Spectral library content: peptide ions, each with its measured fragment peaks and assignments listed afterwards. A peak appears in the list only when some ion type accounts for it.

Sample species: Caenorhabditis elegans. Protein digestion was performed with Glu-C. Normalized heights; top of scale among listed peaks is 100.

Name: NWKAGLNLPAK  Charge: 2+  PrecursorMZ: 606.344
783.473 : 100.0 y8, 911.569 : 68.3 y9
712.438 : 35.2 y7, 897.506 : 19.3 b8
869.504 : 8.5 a8
Estimated confidence: 0.99

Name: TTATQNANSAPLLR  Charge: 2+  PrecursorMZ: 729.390
1457.770 : 100.0 precursor, 955.535 : 8.8 y9
770.453 : 8.6 y7, 1255.685 : 8.3 y12
1184.629 : 7.6 y11, 841.491 : 5.6 y8
1083.593 : 5.1 y10, 960.439 : 4.9 b10
720.383 : 4.9 precursor-H2O^2+, 656.409 : 4.0 y6
569.372 : 3.0 y5, 942.427 : 2.6 b10-H2O
1238.654 : 2.6 y12-NH3, 688.322 : 2.5 b7
503.237 : 2.2 b5, 617.283 : 2.0 b6
802.371 : 1.6 b8, 671.304 : 1.5 b7-NH3
889.407 : 1.5 b9, 1167.615 : 1.4 y11-NH3
600.264 : 1.1 b6-NH3, 485.229 : 1.0 b5-H2O
670.317 : 1.0 b7-H2O
Estimated confidence: 0.99